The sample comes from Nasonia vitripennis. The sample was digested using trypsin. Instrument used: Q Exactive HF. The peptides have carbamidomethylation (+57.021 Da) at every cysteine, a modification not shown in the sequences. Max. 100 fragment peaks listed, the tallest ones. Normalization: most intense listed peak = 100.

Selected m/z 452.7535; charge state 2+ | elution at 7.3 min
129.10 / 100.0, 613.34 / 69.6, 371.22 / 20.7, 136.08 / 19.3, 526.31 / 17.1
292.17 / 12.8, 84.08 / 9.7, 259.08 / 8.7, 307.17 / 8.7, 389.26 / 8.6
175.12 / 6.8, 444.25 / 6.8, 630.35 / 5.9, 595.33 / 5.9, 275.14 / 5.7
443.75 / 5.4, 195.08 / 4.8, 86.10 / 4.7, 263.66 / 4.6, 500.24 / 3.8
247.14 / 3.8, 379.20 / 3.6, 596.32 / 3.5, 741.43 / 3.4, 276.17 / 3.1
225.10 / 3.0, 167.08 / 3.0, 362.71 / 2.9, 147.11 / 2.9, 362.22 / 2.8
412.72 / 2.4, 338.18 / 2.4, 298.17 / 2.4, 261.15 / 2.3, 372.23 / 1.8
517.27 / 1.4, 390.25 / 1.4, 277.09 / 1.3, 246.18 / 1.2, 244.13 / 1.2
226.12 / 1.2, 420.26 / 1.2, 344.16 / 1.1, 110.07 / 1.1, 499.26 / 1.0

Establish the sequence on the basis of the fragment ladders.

For precursor m/z 452.7535 and charge 2+: neutral mass 903.492 Da.

y series, reading in from the C-terminus, initial value water plus a proton (19.018):
y1 175.12: +156.10 = R
y2 276.17: +101.05 = T
y3 389.26: +113.09 = L/I
y4 526.31: +137.05 = H
y5 613.34: +87.03 = S
y6 741.43: +128.09 = K
Last y ion to MH+: 163.07 = Y

b ions read from the N-terminal end; the starting point is a proton (1.007):
b2 292.17: +291.16 = possibly K + Y (order not shown)
b3 379.20: +87.03 = S

The spectrum matches YKSHLTR, whose calculated mass is 903.493 Da. The mass differences alone cannot distinguish L from I.

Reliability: 99%
Assigned peaks: 175.12 y1, 276.17 y2, 389.26 y3, 526.31 y4, 263.66 y4++, 613.34 y5, 307.17 y5++, 741.43 y6, 371.22 y6++, 292.17 b2, 379.20 b3, 595.33 y5-H2O, 596.32 y5-NH3, 298.17 y5-H2O++, 362.22 y6-H2O++, 362.71 y6-NH3++, 275.14 b2-NH3, 443.75 prec-H2O++, 444.25 prec-NH3++, 225.10 internal-SH, 338.18 internal-SHL, 84.08 Imm-K-NH3, 86.10 Imm-L/I, 110.07 Imm-H, 136.08 Imm-Y